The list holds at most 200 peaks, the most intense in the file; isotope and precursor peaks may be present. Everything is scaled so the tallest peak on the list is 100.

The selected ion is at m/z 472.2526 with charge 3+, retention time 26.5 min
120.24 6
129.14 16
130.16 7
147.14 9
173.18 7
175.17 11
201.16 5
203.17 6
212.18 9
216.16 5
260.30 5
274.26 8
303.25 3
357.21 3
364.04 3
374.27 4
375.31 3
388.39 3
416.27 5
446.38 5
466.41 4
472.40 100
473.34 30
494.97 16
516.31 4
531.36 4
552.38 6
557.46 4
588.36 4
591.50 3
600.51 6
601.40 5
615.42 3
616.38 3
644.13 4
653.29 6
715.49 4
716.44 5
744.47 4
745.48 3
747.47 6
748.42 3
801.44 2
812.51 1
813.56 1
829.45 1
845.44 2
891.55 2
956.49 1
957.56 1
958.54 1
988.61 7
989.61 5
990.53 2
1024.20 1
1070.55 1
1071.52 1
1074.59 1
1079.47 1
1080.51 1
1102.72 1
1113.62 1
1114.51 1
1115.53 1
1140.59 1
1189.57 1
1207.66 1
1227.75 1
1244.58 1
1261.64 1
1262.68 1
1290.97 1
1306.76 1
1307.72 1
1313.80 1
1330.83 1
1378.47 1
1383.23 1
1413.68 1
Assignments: imm. F = 120.24, y1 = 175.17, b2 = 216.16, y6-H2O 2+ = 364.04, y3 = 388.39, y7 2+ = 446.38, precursor-H2O 3+ = 466.41, y8 2+ = 494.97, y4 = 516.31, y10-H2O 2+ = 591.50, y10 2+ = 600.51, y5 = 615.42, y6 = 744.47, y7 = 891.55, y8 = 988.61, y8 isotope = 989.61, y9 = 1102.72, y11 = 1313.80
Hits:
1. TNPNPFEVKVNR	secure
PTMs: none
Calculated mass: 1413.7365 Da
Bonds covered: 10 of 11
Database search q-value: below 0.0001
Protein match: Nucleolar protein 14 (Nop14, Q8R3N1)
Residues: 27-38
Species: Mus musculus
Observed mass: 1413.736 Da
Order not shown by the fragments: V10-N11

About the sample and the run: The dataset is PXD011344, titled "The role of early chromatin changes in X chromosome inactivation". The sample was obtained from Mus musculus. Experimental condition: strain: TX1072 female embryonic stem cell line or derived clone; material: embryonic stem cell nuclear extract; extract: anti-FLAG immunoprecipitation, on-bead digest. Proteins were subjected to digestion with trypsin. Precursors were fragmented using HCD; instrument: Orbitrap Fusion. Low-resolution MS/MS; allow 0.5 m/z on fragment masses.